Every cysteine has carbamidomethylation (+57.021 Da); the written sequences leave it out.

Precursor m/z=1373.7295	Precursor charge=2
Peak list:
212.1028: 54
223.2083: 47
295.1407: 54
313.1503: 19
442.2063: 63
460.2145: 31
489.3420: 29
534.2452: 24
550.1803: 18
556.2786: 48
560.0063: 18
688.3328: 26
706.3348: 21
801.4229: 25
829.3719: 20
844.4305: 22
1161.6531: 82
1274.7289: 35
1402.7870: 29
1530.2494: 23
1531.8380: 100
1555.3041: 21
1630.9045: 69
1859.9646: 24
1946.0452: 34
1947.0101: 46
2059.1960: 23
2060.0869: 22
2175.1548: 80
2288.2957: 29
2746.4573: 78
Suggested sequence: NPTFIDLSDLVEQISNTGLAETLKK
Estimated confidence: highly likely
Runners-up: n/a
PTMs: none | Elemental formula: C121H200N30O42 | Theoretical neutral mass: 2745.4436 Da | Matched intensity: 64% | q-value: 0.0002 | Protein's organism: Nitrososphaera viennensis | Precursor neutral mass: 2745.444 Da | Residues the ladder does not order: N1-P2, I5-D6, S8-L10, S15-E21, T22-K25
Assignments: b2 at 212.1028, b3-H2O at 295.1407, b3 at 313.1503, b4-H2O at 442.2063, b4 at 460.2145, y4 at 489.3420, b5-NH3 at 556.2786, b6 at 688.3328, b7 at 801.4229, y11 at 1161.6531, y12 at 1274.7289, y13 at 1402.7870, y14 at 1531.8380, y15 at 1630.9045, y18 at 1946.0452, prec at 2746.4573

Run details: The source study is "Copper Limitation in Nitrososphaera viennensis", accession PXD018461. The sample was taken from Nitrososphaera viennensis EN76. Sample conditions: strain: EN76; material: cells; treatment: copper limitation (TETA chelator); time: 13 days; extract: TRIzol protein extract. The proteins were cleaved with trypsin. The experiment used Q Exactive Plus as its mass spectrometer. Fragments with a clear isotope pattern were recalculated as singly charged ions.